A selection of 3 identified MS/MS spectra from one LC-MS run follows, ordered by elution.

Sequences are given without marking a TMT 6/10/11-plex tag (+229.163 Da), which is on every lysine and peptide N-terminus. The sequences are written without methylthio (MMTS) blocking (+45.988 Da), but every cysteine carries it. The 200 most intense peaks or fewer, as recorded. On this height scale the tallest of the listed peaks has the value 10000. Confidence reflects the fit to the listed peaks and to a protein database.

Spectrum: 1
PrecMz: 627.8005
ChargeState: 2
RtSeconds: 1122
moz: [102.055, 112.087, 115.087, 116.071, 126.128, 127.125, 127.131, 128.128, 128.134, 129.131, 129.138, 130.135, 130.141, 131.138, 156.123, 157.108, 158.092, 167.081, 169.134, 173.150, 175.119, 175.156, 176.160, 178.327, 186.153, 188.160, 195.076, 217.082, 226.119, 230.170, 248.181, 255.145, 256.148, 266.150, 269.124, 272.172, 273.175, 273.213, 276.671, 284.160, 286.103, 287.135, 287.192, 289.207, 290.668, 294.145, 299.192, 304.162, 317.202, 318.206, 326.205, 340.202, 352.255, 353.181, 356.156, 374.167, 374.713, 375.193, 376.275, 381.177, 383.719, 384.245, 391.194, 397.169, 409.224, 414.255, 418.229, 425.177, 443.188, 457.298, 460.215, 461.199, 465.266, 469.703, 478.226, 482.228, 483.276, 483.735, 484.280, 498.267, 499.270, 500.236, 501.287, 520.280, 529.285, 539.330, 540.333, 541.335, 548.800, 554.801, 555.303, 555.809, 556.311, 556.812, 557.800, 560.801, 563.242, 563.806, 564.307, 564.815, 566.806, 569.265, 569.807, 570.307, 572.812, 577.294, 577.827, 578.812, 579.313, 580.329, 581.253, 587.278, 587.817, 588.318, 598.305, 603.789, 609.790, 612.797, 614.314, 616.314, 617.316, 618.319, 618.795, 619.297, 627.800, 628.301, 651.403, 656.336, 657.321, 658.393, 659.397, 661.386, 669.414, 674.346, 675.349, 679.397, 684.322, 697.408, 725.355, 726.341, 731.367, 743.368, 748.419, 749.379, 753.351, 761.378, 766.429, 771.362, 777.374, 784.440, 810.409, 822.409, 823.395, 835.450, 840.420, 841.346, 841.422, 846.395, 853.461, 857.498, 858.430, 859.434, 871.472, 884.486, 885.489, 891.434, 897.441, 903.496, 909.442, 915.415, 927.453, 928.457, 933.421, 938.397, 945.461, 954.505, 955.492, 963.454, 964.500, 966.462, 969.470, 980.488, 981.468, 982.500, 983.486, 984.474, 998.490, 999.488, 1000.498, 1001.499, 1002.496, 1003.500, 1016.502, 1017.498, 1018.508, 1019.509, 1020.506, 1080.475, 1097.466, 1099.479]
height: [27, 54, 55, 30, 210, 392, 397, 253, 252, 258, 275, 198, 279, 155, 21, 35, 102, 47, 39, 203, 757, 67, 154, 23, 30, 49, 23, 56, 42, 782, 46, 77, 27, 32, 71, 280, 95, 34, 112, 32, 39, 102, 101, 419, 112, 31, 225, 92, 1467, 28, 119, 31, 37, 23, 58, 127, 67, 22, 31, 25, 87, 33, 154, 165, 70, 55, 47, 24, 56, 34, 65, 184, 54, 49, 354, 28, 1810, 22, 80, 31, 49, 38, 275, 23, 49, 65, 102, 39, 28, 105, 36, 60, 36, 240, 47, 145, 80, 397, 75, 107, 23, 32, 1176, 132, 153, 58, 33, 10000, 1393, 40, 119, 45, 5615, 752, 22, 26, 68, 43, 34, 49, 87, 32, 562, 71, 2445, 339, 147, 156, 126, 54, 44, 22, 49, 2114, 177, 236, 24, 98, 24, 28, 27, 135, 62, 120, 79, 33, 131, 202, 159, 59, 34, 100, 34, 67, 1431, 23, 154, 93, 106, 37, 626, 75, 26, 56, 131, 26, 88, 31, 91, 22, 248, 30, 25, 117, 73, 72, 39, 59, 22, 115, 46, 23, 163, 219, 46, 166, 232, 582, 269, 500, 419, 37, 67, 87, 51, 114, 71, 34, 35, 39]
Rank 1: SPS(+79.97)PVSSER
Estimated confidence: 95%
Formula: C46[13C]4H85N13[15N]O21P | Mass error: +0.7 ppm | Protein match: Titin (Ttn, A2ASS6) | Organism: Mus musculus | Precursor neutral mass: 1253.586 Da
Fragment ions: 102.055 [E immonium], 112.087 [R-NH3 immonium], 126.128 [reporter ion], 127.125 [reporter ion], 127.131 [reporter ion], 128.128 [reporter ion], 128.134 [reporter ion], 129.131 [reporter ion], 129.138 [reporter ion], 130.135 [reporter ion], 130.141 [reporter ion], 131.138 [reporter ion], 157.108 [y1-H2O], 158.092 [y1-NH3], 175.119 [y1], 217.082 [int SE], 230.170 [cleaved tag], 266.150 [int PVS-H2O], 284.160 [int PVS], 287.135 [y2-NH3], 289.207 [a1], 304.162 [y2], 317.202 [b1], 318.206 [b1 iso1], 374.167 [y3-NH3], 391.194 [y3], 414.255 [b2], 460.215 [y4-H2O], 461.199 [y4-NH3], 469.703 [y8^2], 478.226 [y4], 483.276 [b3-H3PO4], 484.280 [b3-H3PO4 iso1], 500.236 [int PVSSE], 563.242 [b3-H2O], 577.294 [y5], 578.812 [precursor-H3PO4^2], 579.313 [precursor-H3PO4^2 iso1], 580.329 [b4-H3PO4], 581.253 [b3], 618.795 [precursor-H2O^2], 619.297 [precursor-H2O^2 iso1], 627.800 [precursor^2], 628.301 [precursor^2 iso1], 656.336 [y6-H2O], 657.321 [y6-NH3], 674.346 [y6], 675.349 [y6 iso1], 679.397 [b5-H3PO4], 743.368 [y7-H3PO4], 749.379 [a5], 766.429 [b6-H3PO4], 777.374 [b5], 840.420 [y8-H3PO4], 841.346 [y7], 841.422 [y8-H3PO4 iso1], 846.395 [b6-H2O], 853.461 [b7-H3PO4], 933.421 [b7-H2O], 938.397 [y8], 982.500 [b8-H3PO4], 1080.475 [b8]

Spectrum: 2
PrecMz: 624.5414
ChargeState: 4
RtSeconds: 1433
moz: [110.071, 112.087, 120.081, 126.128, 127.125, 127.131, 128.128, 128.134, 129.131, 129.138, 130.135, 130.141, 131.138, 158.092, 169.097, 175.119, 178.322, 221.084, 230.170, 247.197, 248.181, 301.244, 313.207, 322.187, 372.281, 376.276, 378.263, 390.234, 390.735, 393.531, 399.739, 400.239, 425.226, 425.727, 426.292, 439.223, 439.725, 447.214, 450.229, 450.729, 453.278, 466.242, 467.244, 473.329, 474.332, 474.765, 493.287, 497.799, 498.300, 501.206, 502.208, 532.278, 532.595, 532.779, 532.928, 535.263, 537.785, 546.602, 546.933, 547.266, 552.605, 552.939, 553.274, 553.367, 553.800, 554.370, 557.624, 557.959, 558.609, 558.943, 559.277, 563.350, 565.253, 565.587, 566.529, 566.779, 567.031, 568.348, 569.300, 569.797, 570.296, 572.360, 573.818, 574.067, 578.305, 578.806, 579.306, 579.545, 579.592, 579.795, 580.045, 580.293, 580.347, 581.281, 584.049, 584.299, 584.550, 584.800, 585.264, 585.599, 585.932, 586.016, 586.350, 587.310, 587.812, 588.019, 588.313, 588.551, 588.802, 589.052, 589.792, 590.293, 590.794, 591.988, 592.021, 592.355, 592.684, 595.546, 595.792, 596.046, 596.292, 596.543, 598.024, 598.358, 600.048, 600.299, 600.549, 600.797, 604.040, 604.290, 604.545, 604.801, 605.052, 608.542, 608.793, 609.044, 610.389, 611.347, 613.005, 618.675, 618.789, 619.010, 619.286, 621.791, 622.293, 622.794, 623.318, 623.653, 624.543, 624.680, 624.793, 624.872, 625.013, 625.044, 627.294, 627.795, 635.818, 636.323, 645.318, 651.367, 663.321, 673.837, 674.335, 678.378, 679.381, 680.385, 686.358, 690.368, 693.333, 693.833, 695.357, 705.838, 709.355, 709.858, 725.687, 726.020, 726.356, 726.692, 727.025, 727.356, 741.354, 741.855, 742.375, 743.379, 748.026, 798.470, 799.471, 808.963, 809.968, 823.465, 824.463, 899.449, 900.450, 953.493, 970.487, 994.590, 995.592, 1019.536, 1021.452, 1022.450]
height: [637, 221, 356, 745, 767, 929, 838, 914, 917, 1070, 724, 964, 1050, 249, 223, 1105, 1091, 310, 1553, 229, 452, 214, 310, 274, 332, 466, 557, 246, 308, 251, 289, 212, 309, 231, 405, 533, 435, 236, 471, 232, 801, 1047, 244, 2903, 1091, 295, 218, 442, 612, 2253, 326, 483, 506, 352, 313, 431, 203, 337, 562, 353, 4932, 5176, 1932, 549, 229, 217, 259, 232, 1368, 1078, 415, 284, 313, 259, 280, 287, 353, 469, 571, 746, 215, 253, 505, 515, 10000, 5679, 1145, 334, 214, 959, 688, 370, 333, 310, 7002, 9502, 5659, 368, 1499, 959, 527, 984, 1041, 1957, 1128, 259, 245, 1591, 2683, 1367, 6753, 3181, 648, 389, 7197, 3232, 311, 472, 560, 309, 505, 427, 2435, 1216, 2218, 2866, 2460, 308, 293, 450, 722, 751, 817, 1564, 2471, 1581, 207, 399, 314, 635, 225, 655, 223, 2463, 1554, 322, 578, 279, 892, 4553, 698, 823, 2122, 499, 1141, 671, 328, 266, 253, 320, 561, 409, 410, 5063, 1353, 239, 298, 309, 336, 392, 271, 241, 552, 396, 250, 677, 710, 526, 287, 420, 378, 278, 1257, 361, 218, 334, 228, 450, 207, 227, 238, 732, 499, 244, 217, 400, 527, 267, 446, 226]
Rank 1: M(+15.99)LHDNRDDPAAPRQS(+79.97)GSFR
Estimated confidence: 90%
Next best: M(+15.99)LHDNRDDPAAPRQSGS(+79.97)FR, probability 5%
The doubt is over which residue is modified.
Formula: C97[13C]4H161N33[15N]O36PS | Mass error: -0.4 ppm | Protein match: PDZ and LIM domain protein 3 (Pdlim3, O70209) | Organism: Mus musculus | Precursor neutral mass: 2494.136 Da
Fragment ions for the leading candidate: 110.071 [H immonium], 112.087 [R-NH3 immonium], 120.081 [F immonium], 126.128 [reporter ion], 127.125 [reporter ion], 127.131 [reporter ion], 128.128 [reporter ion], 128.134 [reporter ion], 129.131 [reporter ion], 129.138 [reporter ion], 130.135 [reporter ion], 130.141 [reporter ion], 131.138 [reporter ion], 158.092 [y1-NH3], 175.119 [y1], 230.170 [cleaved tag], 322.187 [y2], 426.292 [b2-CH4SO], 447.214 [b9^3], 466.242 [y4], 467.244 [y4 iso1], 535.263 [y5-H3PO4], 563.350 [b3-CH4SO], 578.305 [y11-H3PO4^2], 578.806 [y11-H3PO4^2 iso1], 579.306 [y11-H3PO4^2 iso2], 585.264 [y15^3], 585.599 [y15^3 iso1], 585.932 [y15^3 iso2], 600.048 [precursor-H3PO4^4], 600.299 [precursor-H3PO4^4 iso1], 600.549 [precursor-H3PO4^4 iso2], 600.797 [precursor-H3PO4^4 iso3], 608.542 [precursor-CH4SO^4], 608.793 [precursor-CH4SO^4 iso1], 609.044 [precursor-CH4SO^4 iso2], 621.791 [b8^2], 622.293 [b8^2 iso1], 622.794 [b8^2 iso2], 624.543 [precursor^4], 624.793 [precursor^4 iso1], 625.044 [precursor^4 iso2], 627.294 [y11^2], 627.795 [y11^2 iso1], 635.818 [y12-H3PO4^2], 636.323 [y12-H3PO4^2 iso1], 663.321 [y6-H3PO4], 678.378 [b4-CH4SO], 679.381 [b4-CH4SO iso1], 680.385 [b4-CH4SO iso2], 693.333 [y13-H3PO4^2], 693.833 [y13-H3PO4^2 iso1], 705.838 [b10^2], 741.354 [b11^2], 741.855 [b11^2 iso1], 742.375 [b4], 743.379 [b4 iso1]

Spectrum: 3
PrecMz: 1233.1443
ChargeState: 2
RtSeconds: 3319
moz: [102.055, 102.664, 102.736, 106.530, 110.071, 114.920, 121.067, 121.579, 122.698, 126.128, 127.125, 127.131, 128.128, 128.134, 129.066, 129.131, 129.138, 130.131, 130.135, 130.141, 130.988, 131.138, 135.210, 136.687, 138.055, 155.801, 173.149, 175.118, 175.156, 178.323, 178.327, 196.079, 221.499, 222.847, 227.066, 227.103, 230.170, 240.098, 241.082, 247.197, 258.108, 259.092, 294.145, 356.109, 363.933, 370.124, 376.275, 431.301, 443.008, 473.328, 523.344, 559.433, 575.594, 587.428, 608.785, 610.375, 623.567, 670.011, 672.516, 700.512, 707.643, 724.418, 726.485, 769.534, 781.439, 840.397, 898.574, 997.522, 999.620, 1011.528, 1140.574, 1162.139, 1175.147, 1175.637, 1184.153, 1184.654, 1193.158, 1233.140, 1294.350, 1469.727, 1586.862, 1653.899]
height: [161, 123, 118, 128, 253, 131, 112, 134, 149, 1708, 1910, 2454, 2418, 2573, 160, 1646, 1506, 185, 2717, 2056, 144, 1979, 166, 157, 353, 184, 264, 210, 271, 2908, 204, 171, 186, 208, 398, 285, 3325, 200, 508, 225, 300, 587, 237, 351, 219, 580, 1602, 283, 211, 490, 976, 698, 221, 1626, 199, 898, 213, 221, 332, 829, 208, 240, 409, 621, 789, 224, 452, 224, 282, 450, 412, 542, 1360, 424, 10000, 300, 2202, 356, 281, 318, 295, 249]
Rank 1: KLS(+79.97)ETVEETEGNSFK
Estimated confidence: 98%
Formula: C96[13C]12H177N21[15N]3O38P | Mass error: +1.4 ppm | Protein match: Titin (Ttn, A2ASS6) | Organism: Mus musculus | Precursor neutral mass: 2464.274 Da
Fragment ions: 102.055 [E immonium], 126.128 [reporter ion], 127.125 [reporter ion], 127.131 [reporter ion], 128.128 [reporter ion], 128.134 [reporter ion], 129.131 [reporter ion], 129.138 [reporter ion], 130.131 [reporter ion], 130.135 [reporter ion], 130.141 [reporter ion], 131.138 [reporter ion], 230.170 [cleaved tag], 241.082 [int EE-H2O], 259.092 [int EE], 376.275 [y1], 523.344 [y2], 559.433 [a1], 587.428 [b1], 610.375 [y3], 672.516 [a2], 700.512 [b2], 724.418 [y4], 769.534 [b3-H3PO4], 781.439 [y5], 898.574 [b4-H3PO4], 999.620 [b5-H3PO4], 1011.528 [y7], 1140.574 [y8], 1184.153 [precursor-H3PO4^2], 1184.654 [precursor-H3PO4^2 iso1], 1233.140 [precursor^2], 1469.727 [y11], 1586.862 [b10-H3PO4]

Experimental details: This sample is of Mus musculus origin. Peptides were produced with trypsin as the protease. Data were collected on Orbitrap Fusion Lumos.